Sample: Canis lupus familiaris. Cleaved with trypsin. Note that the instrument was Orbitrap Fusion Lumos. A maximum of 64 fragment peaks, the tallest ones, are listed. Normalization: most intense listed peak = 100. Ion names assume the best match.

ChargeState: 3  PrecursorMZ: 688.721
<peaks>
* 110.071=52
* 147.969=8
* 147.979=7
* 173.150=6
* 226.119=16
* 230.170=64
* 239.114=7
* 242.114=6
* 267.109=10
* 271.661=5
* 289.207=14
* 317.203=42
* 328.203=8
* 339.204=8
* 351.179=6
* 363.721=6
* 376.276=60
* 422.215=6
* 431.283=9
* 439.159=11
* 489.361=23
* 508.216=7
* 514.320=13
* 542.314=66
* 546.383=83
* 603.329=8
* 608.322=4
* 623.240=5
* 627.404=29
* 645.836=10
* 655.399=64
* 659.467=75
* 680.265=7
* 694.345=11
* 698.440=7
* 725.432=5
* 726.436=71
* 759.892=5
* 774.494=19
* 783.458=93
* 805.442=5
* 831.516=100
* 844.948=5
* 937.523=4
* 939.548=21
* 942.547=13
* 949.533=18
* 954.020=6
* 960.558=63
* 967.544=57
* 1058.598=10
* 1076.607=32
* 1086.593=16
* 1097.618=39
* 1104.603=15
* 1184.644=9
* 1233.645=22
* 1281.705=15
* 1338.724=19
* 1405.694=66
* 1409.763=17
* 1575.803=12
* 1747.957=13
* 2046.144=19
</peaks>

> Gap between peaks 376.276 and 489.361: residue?
The residue mass of leucine or isoleucine (L/I) is 113.084, which matches the gap of 113.085.

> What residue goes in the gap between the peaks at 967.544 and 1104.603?
Taking the difference yields 137.059, in agreement with histidine (H), residue mass 137.059.

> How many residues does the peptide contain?
16 amino acid residues.

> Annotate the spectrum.
376.276 y1 +K(tmt), 489.361 y2 +L, 546.383 y3 +G, 659.467 y4 +L, 774.494 y5 +D, 831.516 y6 +G, 960.558 y7 +E, 1097.618 y8 +H, 1184.644 y9 +S, 1281.705 y10 +P, 1338.724 y11 +G, 1409.763 y12 +A, 1747.957 y15 +PQI, 317.203 b1 +(tmt)-S, 542.314 b3 +PQ, 655.399 b4 +I, 726.436 b5 +A, 783.458 b6 +G, 967.544 b8 +PS, 1104.603 b9 +H, 1233.645 b10 +E, 645.836 b11^2 +G, 1405.694 b12 +D, 759.892 b13^2 +L, 1575.803 b14 +G, 844.948 b15^2 +L, 942.547 y7-18, 949.533 b8-18, 1086.593 b9-18, 608.322 b10-18^2, 694.345 b12-18^2, 289.207 a1, 514.320 a3, 627.404 a4, 698.440 a5, 939.548 a8, 1076.607 a9, 226.119 PQ internal, 239.114 HE-28 internal, 242.114 GPS internal, 267.109 HE internal, 339.204 PQI internal, 439.159 HEGD internal, 508.216 PSHEG internal, 623.240 PSHEGD internal, 110.071 immonium H, 230.170 whole tag

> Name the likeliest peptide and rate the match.
(tmt)-SPQIAGPSHEGDLGLK(tmt)
Estimated confidence: 99%

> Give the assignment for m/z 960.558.
m/z 960.558 is assigned as y7, that is, the last 7 residues (EGDLGLK), charge 1+.